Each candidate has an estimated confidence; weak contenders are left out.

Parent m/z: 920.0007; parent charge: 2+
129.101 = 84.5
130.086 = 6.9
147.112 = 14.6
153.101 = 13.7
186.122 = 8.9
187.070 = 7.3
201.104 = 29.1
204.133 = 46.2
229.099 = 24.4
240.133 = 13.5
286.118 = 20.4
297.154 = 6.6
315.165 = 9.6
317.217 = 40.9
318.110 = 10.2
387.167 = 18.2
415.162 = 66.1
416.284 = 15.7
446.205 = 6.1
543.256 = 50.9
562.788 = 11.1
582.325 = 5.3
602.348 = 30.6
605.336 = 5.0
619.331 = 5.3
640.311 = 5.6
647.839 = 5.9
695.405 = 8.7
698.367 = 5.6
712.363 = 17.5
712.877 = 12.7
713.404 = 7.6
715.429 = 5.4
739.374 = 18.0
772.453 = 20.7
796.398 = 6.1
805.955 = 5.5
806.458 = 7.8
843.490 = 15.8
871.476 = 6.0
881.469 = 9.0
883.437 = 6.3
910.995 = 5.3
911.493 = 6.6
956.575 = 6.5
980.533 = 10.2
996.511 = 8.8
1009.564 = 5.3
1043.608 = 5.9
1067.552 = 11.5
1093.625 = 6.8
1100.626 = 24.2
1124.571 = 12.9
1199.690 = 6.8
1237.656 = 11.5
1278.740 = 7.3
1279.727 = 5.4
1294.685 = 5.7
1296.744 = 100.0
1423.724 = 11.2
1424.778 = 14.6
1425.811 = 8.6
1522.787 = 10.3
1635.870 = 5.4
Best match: PMGEKPVGSLAGIGEVLGK (confidence 99%)
PTMs: none; Elemental formula: C81H139N21O25S; Calculated monoisotopic mass: 1837.9972 Da; Mass error: -5.6 ppm; Share of listed intensity explained: 87%; Bond coverage: 18 of 18; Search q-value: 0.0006; Taxon: Homo sapiens; Order taken from the database: none
Peak identities: y14 at 1296.744; y1-H2O at 129.101; b4 at 415.162; b5 at 543.256; y2 at 204.133; y3 at 317.217; y6 at 602.348; a2 at 201.104; b2 at 229.099; y12 at 1100.626; y8 at 772.453; b3 at 286.118; a4 at 387.167; b7 at 739.374; b15++ at 712.363; y9 at 843.490; y4 at 416.284; y1 at 147.112; b12 at 1124.571; b11 at 1067.552; b13 at 1237.656; b15 at 1423.724; b12++ at 562.788; b16 at 1522.787; MGE internal at 318.110; GEK internal at 315.165; y2-H2O at 186.122; b10 at 996.511; y17++ isotope at 806.458; GE internal at 187.070; y14-H2O at 1278.740; y1-NH3 at 130.086; y13 at 1199.690; GEK-H2O internal at 297.154; prec-NH3++ at 911.493; y10 at 956.575; b9 at 883.437; MGEK internal at 446.205; b8 at 796.398; y18++ at 871.476; y11 at 1043.608; b14++ at 647.839; b14 at 1294.685; b6 at 640.311; y17++ at 805.955; y7 at 715.429; b17 at 1635.870; y14-NH3 at 1279.727; b13++ at 619.331; prec-H2O++ at 910.995

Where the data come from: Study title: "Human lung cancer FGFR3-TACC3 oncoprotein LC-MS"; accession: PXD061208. The sample analysed here came from Homo sapiens. The peptides result from digestion with trypsin. The instrument in this experiment was Orbitrap Exploris 480; ions were fragmented by HCD.